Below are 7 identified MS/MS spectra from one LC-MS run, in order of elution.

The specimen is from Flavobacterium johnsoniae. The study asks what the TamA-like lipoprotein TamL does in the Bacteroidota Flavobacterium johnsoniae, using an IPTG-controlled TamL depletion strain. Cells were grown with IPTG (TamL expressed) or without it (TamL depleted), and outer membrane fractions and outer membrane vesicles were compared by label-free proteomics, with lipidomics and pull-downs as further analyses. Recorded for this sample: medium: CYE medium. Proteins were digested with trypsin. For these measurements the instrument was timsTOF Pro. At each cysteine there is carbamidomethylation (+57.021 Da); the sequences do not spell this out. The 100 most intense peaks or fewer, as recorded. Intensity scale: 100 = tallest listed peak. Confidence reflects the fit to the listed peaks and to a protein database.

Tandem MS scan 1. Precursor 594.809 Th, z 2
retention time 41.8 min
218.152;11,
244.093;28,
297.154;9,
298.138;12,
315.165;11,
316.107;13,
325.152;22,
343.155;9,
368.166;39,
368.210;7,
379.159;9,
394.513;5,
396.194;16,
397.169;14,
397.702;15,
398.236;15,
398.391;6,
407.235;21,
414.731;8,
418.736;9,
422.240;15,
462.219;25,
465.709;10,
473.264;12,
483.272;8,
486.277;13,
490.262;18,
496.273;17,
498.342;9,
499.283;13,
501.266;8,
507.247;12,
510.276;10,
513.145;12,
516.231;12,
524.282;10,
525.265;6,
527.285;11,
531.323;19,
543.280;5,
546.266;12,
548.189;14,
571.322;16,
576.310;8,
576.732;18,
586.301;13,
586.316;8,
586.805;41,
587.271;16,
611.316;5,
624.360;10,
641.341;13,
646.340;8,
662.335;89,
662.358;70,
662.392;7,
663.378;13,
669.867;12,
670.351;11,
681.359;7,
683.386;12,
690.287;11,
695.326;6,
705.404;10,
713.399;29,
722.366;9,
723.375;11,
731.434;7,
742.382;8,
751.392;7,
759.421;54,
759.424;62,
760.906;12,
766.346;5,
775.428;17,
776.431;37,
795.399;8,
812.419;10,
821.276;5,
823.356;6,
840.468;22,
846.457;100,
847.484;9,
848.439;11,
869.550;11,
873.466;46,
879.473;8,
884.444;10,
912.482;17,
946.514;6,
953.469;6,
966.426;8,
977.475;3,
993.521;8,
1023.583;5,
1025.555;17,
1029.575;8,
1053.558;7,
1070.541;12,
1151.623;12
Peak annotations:
218.152: y2
244.093: b2
315.165: a3
325.152: b3-H2O
343.155: b3
396.194: b4-H2O
397.169: b4-NH3
414.731: y8-H2O 2+
462.219: y4
473.264: y9 2+
527.285: b5
586.301: precursor-NH3 2+
662.335: y6
775.428: y7
846.457: y8
953.469: b9-H2O
Interpretation: ENVALSIDEAK - 99%
Chemical formula: C50H85N13O20 | Bonds covered: 6 of 10 | Organism: Flavobacterium johnsoniae

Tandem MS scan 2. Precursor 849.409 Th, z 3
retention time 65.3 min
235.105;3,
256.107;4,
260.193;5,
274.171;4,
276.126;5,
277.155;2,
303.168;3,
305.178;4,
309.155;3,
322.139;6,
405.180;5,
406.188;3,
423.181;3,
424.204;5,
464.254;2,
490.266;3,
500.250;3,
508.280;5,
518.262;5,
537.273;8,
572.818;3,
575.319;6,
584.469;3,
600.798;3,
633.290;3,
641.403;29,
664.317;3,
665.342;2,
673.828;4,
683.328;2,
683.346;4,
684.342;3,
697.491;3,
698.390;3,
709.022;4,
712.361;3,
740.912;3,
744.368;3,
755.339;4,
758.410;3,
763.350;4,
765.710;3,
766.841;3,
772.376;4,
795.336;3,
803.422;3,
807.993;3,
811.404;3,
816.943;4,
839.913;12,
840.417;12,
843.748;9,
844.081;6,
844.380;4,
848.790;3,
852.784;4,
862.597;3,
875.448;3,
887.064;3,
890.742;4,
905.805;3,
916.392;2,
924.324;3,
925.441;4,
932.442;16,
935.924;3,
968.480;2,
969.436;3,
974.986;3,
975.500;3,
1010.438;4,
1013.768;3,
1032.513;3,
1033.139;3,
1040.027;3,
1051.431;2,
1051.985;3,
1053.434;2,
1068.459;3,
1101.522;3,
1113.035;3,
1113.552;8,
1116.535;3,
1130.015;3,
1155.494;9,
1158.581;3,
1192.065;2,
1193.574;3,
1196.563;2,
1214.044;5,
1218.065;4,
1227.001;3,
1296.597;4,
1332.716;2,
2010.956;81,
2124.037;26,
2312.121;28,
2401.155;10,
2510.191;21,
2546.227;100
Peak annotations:
235.105: b2
260.193: y2
322.139: b3
405.180: b4-H2O
423.181: b4
518.262: b5-H2O
600.798: y12 2+
641.403: y6
665.342: b6-H2O
673.828: b12 2+
683.346: b6
772.376: b15-H2O 2+
843.748: precursor-NH3 3+
844.081: precursor-NH3 3+ M+1
932.442: y18 2+
968.480: y9-NH3
1113.035: y21 2+
1192.065: y23 2+
2010.956: y19
2124.037: y20
2312.121: y22
2546.227: precursor
Interpretation: YASTIFDAGTYRGTGNDDPNGLLK - 90%
Chemical formula: C111H168N30O39 | Bonds covered: 9 of 23 | Organism: Flavobacterium johnsoniae

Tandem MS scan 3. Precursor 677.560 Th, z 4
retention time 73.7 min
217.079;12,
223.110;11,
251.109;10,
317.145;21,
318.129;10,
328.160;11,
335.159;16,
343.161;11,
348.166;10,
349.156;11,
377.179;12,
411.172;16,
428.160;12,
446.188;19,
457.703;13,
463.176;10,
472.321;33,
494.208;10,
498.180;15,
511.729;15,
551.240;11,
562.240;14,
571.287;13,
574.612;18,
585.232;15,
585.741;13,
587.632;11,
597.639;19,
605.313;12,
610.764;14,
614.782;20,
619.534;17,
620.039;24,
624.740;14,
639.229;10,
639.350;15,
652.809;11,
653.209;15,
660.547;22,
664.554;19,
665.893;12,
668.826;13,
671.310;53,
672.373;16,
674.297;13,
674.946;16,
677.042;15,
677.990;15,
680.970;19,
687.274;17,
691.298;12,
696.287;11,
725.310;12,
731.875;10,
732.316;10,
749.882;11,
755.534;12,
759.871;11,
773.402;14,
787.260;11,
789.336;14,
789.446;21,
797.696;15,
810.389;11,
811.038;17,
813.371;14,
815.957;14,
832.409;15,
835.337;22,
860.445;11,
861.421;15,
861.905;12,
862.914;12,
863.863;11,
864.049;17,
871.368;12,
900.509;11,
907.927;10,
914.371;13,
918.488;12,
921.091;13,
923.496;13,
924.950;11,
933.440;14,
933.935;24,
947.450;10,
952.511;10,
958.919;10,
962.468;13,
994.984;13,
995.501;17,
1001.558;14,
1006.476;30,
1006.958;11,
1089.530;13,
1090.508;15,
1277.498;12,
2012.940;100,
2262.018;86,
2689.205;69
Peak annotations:
217.079: b2
318.129: b3
446.188: b4
472.321: y4
671.310: y17 3+
696.287: b6
789.446: y6
832.409: y13 2+
952.511: y7
1006.476: y17 2+
2262.018: y19
Interpretation: TDTQSYFGSGSDHDEKYWMALLR - 90%
Chemical formula: C119H171N31O40S | Bonds covered: 8 of 22 | Organism: Flavobacterium johnsoniae

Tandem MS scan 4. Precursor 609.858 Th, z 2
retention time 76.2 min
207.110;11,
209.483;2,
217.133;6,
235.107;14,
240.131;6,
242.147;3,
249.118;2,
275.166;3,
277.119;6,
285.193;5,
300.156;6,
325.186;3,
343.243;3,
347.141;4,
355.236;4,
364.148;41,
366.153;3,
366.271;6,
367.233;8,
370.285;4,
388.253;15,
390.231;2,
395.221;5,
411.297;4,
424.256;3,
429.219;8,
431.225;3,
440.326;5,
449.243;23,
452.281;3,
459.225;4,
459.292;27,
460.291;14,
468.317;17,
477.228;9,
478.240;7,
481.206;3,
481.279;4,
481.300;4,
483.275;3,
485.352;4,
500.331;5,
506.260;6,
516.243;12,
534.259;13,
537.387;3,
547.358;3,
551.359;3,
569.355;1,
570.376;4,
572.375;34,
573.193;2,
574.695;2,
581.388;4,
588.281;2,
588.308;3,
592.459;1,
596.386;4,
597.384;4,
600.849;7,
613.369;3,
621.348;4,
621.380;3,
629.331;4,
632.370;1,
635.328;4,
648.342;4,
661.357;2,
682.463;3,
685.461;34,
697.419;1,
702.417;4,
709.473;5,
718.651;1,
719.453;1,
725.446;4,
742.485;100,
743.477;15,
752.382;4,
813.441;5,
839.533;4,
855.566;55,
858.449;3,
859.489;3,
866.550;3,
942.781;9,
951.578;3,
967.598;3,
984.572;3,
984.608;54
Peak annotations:
207.110: a2
235.107: b2
242.147: internal LQ
275.166: y2
277.119: internal FE
300.156: internal ELG
355.236: internal GILA
364.148: b3
388.253: y3
411.297: internal ILAL
459.225: b4-H2O
459.292: y4
460.291: y4 M+1
477.228: b4
506.260: a5
516.243: b5-H2O
534.259: b5
572.375: y5
600.849: precursor-H2O 2+
629.331: b6-H2O
685.461: y6
725.446: y7-NH3
742.485: y7
813.441: b8-H2O
855.566: y8
967.598: y9-NH3
984.608: y9
Interpretation: SFELGILALQK - 99%
Chemical formula: C57H95N13O16 | Bonds covered: 8 of 10 | Organism: Flavobacterium johnsoniae

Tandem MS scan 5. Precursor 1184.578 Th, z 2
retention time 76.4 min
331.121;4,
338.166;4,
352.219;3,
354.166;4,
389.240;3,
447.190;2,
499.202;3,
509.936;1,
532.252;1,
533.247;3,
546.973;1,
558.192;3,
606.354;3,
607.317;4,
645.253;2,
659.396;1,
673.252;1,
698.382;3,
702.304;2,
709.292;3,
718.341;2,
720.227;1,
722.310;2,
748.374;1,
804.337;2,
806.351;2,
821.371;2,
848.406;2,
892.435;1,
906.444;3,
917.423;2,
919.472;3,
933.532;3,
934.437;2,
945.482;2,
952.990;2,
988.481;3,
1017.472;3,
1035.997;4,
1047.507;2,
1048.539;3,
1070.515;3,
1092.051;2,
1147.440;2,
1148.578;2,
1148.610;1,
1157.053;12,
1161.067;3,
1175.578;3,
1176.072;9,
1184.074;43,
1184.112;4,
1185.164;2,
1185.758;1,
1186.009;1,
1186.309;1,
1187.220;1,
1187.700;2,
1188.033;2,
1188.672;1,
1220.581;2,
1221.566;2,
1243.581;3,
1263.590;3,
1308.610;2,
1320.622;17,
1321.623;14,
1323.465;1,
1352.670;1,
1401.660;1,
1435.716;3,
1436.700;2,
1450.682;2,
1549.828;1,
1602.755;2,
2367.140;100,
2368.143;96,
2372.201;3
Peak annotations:
389.240: y3
447.190: b4-H2O
804.337: b7-NH3
821.371: b7
917.423: b8-NH3
934.437: b8
1148.578: b10
1175.578: precursor-H2O 2+
1176.072: precursor-NH3 2+
1220.581: y11
1320.622: b12
1321.623: b12 M+1
2368.143: precursor
Interpretation: TSFENELLITGDDTLNSELEK - 90%
Chemical formula: C101H162N24O41 | Bonds covered: 5 of 20 | Organism: Flavobacterium johnsoniae

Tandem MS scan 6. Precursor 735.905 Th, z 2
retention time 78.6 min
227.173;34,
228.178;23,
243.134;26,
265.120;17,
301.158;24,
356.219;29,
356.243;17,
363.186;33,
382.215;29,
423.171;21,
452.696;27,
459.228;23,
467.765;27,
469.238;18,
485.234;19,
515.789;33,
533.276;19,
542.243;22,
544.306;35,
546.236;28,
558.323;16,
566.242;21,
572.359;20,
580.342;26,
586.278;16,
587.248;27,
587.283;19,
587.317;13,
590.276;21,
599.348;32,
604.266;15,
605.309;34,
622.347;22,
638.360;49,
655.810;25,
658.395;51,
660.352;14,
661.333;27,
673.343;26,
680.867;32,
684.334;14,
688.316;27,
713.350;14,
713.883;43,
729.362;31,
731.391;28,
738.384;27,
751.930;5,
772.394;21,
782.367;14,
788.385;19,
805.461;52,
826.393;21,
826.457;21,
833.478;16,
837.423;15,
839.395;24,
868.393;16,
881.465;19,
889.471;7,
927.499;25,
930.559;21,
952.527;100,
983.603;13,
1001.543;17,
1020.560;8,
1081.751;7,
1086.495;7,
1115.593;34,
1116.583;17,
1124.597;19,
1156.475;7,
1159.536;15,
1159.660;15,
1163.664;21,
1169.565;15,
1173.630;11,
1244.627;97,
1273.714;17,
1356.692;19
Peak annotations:
227.173: b2
356.219: b3
467.765: y8-H2O 2+
587.248: internal EYFF
658.395: y6
805.461: y7
952.527: y8
1115.593: y9
1244.627: y10
Interpretation: ILEYFFSPVSIR - 90%
Chemical formula: C72H107N15O18 | Bonds covered: 5 of 11 | Organism: Flavobacterium johnsoniae

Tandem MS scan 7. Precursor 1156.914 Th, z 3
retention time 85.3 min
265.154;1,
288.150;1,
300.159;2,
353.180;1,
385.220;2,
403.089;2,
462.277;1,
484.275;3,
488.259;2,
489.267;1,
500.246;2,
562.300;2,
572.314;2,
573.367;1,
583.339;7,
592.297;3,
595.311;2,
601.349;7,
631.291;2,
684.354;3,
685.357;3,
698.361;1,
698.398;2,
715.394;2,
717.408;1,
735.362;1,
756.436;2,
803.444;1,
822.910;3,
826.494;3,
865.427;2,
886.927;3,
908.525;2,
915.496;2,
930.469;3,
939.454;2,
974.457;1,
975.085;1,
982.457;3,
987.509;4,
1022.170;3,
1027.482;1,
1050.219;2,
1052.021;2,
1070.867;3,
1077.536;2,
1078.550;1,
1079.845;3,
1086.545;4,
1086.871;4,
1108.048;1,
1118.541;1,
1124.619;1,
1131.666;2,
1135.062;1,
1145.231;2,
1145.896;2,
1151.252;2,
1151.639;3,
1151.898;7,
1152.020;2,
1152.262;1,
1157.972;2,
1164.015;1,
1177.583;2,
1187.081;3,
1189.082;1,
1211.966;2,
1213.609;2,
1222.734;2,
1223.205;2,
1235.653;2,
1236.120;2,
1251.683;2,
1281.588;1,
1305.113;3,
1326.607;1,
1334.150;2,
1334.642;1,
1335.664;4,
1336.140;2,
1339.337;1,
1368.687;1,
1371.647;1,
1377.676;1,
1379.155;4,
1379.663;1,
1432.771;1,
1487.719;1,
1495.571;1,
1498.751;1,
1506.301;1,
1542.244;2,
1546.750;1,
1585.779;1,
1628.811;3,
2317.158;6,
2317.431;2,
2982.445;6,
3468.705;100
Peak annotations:
385.220: y3
562.300: y10 2+
583.339: b6-H2O
601.349: b6
698.361: b7-NH3
698.398: y6
715.394: b7
822.910: y14 2+
886.927: y15 2+
908.525: y8
930.469: y16 2+
1108.048: y19 2+
1151.252: precursor-NH3 3+
1187.081: y21 2+
1251.683: y11
1334.150: y23 2+
1334.642: y23 2+ M+1
1368.687: b13
1377.676: y24 2+
3468.705: precursor
Interpretation: TLSSVINSFFGTNQLSQFMDQTNPLAEITHK - 90%
Chemical formula: C153H238N40O50S | Bonds covered: 14 of 30 | Organism: Flavobacterium johnsoniae